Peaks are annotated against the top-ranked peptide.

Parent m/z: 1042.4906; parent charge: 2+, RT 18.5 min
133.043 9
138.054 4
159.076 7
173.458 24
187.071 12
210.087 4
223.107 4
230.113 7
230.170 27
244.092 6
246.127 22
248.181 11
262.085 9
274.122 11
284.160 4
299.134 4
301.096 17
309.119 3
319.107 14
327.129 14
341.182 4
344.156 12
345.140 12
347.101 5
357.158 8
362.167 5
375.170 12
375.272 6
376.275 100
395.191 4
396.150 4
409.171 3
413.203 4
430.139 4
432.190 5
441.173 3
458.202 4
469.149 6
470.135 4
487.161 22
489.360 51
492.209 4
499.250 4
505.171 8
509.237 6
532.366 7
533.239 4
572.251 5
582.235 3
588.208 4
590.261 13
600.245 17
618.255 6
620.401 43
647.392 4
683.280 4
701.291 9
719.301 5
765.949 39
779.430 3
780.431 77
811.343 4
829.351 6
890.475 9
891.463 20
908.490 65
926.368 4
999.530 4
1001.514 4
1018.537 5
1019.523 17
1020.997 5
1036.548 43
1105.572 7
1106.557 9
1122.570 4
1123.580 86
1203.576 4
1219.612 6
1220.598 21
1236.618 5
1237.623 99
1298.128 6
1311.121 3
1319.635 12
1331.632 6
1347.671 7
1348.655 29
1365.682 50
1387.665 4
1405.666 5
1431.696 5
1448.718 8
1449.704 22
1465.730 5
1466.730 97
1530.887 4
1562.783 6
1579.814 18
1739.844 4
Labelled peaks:
| m/z | ion |
|---|---|
| 133.04 | C(cam) immonium |
| 159.08 | a2 |
| 187.07 | b2 |
| 230.11 | int(TQ) |
| 230.17 | whole tag |
| 244.09 | b3 |
| 246.13 | int(C[Carbamidomethyl]I-28) |
| 262.09 | int(TC[Carbamidomethyl]) |
| 274.12 | int(C[Carbamidomethyl]I) |
| 301.10 | int(GTC[Carbamidomethyl]-18) |
| 319.11 | int(GTC[Carbamidomethyl]) |
| 327.13 | b4-18 |
| 344.16 | int(TQN) |
| 345.14 | b4 |
| 357.16 | int(TC[Carbamidomethyl]I-18) |
| 375.17 | int(TC[Carbamidomethyl]I) |
| 376.28 | y1 |
| 432.19 | int(GTC[Carbamidomethyl]I) |
| 458.20 | int(QNSQ) |
| 487.16 | b5-18 |
| 489.36 | y2 |
| 505.17 | b5 |
| 590.26 | a6 |
| 600.25 | b6-18 |
| 618.26 | b6 |
| 620.40 | y3 |
| 701.29 | b7-18 |
| 719.30 | b7 |
| 780.43 | y4 |
| 829.35 | b8-18 |
| 891.46 | y5-17 |
| 908.49 | y5 |
| 1019.52 | y6-17 |
| 1036.55 | y6 |
| 1105.57 | y7-18 |
| 1106.56 | y7-17 |
| 1123.58 | y7 |
| 1219.61 | y8-18 |
| 1220.60 | y8-17 |
| 1237.62 | y8 |
| 1347.67 | y9-18 |
| 1348.66 | y9-17 |
| 1365.68 | y9 |
| 1448.72 | y10-18 |
| 1449.70 | y10-17 |
| 1466.73 | y10 |
| 1562.78 | y11-17 |
| 1579.81 | y11 |
| 1739.84 | y12 |
Proposed peptide: GEGTC[Carbamidomethyl]ITQNSQQC[Carbamidomethyl]MLK[TMT6plex] (prob. 0.99)
Modified residues: carbamidomethylation on C5, carbamidomethylation on C13 and a TMT 6/10/11-plex tag on K16 | Chemical formula: C80[13C]4H143N24[15N]O30S3 | Explained intensity: 80% | Bond coverage: 14 of 15 | Protein match: Acrosomal protein SP-10 (ACRV1, P26436) | Taxon: Homo sapiens | Observed mass: 2082.967 Da | Residues the ladder does not order: G1-E2

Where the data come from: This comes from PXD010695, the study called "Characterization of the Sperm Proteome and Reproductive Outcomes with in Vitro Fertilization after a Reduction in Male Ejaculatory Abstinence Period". The analysed material came from Homo sapiens. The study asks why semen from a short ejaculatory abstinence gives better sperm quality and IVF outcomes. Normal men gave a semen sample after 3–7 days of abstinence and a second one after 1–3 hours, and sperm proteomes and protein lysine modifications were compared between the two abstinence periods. Conditions of this sample: material: sperm from semen; clinical group: normal. Proteolysis: trypsin. Which instrument and fragmentation? Orbitrap Fusion and HCD.